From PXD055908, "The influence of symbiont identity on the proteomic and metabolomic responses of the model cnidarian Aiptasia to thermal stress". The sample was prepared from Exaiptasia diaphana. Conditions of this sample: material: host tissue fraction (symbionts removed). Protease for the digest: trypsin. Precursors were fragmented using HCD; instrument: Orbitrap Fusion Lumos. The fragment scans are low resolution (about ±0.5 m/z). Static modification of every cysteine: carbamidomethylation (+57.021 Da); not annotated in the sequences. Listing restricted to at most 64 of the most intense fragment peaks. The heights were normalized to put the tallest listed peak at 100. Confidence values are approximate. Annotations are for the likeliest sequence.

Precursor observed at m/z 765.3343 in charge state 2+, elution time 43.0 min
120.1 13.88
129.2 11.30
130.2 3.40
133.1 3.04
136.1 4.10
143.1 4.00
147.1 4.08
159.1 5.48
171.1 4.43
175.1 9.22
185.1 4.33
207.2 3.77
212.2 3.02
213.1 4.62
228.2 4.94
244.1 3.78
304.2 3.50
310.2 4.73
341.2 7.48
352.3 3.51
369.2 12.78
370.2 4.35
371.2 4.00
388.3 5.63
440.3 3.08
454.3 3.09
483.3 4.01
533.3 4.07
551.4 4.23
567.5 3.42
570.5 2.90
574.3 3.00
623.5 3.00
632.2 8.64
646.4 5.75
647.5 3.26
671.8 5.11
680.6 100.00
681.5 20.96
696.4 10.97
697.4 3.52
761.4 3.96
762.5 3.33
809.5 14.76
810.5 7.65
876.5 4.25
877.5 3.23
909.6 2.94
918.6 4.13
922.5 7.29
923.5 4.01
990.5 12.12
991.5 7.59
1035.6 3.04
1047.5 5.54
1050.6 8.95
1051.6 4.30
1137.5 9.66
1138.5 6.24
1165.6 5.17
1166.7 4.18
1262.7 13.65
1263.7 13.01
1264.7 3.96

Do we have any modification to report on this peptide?
None to report.

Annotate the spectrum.
imm F at 120.1, y3 at 369.2, y8 at 990.5, y9 at 1137.5, y1 at 175.1, y8 isotope at 991.5, y9 isotope at 1138.5, y5 at 646.4, b9 at 1047.5, b2 at 159.1, b3-H2O at 228.2, y3 isotope at 370.2, y7 at 876.5, imm Y at 136.1, y4 at 483.3, y6 at 761.4, y3-NH3 at 352.3

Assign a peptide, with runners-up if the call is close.
ASSFFNDDYNPPR
Confidence: 99%
Close rivals: none